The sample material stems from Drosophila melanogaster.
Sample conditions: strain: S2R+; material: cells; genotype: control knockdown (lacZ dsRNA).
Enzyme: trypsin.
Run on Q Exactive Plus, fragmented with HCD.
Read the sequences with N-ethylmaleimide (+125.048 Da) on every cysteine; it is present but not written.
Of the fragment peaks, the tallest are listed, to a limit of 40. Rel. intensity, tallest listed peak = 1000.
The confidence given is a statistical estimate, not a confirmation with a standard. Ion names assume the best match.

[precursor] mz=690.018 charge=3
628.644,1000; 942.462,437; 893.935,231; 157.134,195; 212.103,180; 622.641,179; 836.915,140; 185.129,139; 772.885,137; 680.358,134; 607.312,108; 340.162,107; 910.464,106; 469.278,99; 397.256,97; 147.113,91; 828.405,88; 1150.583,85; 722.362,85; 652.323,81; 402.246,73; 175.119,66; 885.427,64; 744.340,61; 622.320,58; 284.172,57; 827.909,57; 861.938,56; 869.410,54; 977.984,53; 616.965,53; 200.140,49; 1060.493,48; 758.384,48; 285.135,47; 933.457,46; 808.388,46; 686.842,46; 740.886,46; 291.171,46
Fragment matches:
147.113: y1 +K
284.172: y2 +H
397.256: y3 +L
758.384: y6 +VM(+15.99)D
622.320: y10^2
686.842: y11^2 +E
722.362: y12^2 +A
772.885: y13^2 +T
836.915: y14^2 +Q
893.935: y15^2 +N
942.462: y16^2 +P
628.644: y16^3
977.984: y17^2 +A
652.323: y17^3
185.129: b2 +IA
740.886: y13-CH4SO^2
827.909: y14-H2O^2
828.405: y14-NH3^2
861.938: y15-CH4SO^2
885.427: y15-NH3^2
910.464: y16-CH4SO^2
933.457: y16-H2O^2
808.388: b8-NH3
157.134: a2
212.103: int. PN
340.162: int. PNQ
Top candidate: IAPNQTAELEDKVM(+15.99)DLHK
Reliability: very strong
Modifications: oxidation on M14
Calculated monoisotopic mass: 2067.0307 Da
Matched intensity: 77%
Cleavages seen: 12 of 17
Precursor neutral mass: 2067.032 Da
Order not fixed by the main ion series: L9-K12, V13-D15